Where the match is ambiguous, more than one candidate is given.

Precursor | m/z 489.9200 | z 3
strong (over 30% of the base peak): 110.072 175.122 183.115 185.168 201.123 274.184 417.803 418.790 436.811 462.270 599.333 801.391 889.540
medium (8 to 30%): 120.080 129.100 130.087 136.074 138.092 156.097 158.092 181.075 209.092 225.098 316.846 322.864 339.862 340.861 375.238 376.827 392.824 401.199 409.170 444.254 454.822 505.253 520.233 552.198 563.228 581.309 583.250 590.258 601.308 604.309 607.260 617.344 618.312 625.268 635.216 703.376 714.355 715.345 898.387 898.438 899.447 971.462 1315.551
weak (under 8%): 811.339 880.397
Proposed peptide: EVLVEPSDHSTVR
Reliability: 99%
Formula: C62H102N18O23 | Calculated monoisotopic mass: 1466.7365 Da | Matched intensity: 37% | Protein match: DUF4307 domain-containing protein (Cgl0987, Q8NRQ8) | Position in protein: 120-132 | Neutral mass: 1466.738 Da
Peak assignments: 599.333 y(5) | 201.123 a(2) | 462.270 y(4) | 801.391 y(7) | 110.072 H immonium | 274.184 y(2) | 175.122 y(1) | 401.199 y(7)^2 | 444.254 y(4)-H2O | 375.238 y(3) | 158.092 y(1)-NH3 | 581.309 y(5)-H2O | 714.355 y(6) | 898.438 y(8)

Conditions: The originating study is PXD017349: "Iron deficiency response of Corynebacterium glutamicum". Biological source: Corynebacterium glutamicum ATCC 13032. The sample: strain: ATCC 13032; genotype: wild type; material: cells; medium: glucose minimal medium; time: late exponential phase; treatment: regular iron; dose: 36 µM iron. Digestion: trypsin. Analysis was carried out on TripleTOF 6600.